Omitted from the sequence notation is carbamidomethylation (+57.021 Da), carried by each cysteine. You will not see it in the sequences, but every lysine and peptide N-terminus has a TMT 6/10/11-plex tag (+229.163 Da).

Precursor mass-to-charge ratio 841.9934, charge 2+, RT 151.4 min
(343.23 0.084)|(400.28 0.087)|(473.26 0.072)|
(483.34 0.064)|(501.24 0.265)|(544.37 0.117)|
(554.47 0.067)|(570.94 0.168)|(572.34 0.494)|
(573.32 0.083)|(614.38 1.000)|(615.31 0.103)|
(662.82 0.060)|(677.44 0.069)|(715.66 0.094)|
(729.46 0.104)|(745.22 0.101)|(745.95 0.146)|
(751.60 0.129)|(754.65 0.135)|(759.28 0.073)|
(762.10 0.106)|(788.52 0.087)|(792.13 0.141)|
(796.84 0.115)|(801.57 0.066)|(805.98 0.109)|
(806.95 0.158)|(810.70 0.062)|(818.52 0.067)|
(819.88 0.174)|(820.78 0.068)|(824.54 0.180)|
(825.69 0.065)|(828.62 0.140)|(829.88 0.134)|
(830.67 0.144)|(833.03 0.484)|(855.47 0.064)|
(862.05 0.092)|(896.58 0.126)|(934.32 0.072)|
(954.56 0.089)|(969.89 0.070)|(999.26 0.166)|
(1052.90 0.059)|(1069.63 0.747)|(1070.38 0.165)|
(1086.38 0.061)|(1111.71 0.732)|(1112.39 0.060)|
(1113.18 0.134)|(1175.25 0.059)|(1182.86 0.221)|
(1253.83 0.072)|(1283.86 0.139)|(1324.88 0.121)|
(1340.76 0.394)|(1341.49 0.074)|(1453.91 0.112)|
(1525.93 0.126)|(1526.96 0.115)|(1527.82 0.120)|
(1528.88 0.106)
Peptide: LGTAPWVDALAAIR
Match probability: 99%
Next best: none close
Modifications: only the fixed ones; Calculated monoisotopic mass: 1681.9718 Da; Error: +0.2 ppm; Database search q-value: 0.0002; Measured neutral mass: 1681.972 Da
What each peak is: 614.38 -> y_6; 1069.63 -> b_8; 1111.71 -> y_10; 572.34 -> b_4; 833.03 -> precursor-H2O^2; 1340.76 -> y_13; 501.24 -> b_3; 1182.86 -> y_11; 828.62 -> y_8; 1283.86 -> y_12; 1324.88 -> b_11; 544.37 -> a_4; 729.46 -> y_7; 615.31 -> y_6+i; 954.56 -> b_7; 400.28 -> b_2; 343.23 -> b_1; 573.32 -> b_4+i; 1253.83 -> b_10; 473.26 -> a_3; 554.47 -> b_4-H2O; 483.34 -> b_3-H2O; 855.47 -> b_6; 810.70 -> y_8-H2O

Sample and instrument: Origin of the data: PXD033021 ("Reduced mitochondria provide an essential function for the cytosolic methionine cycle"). Taxonomy: Paratrimastix pyriformis. Sample conditions: material: cells; tmt channels: differential centrifugation subcellular fractions (LOPIT). Protein cleavage by trypsin. The peptide ions were fragmented by CID; the mass spectrometer was Orbitrap Fusion. Low-resolution MS/MS; allow 0.5 m/z on fragment masses.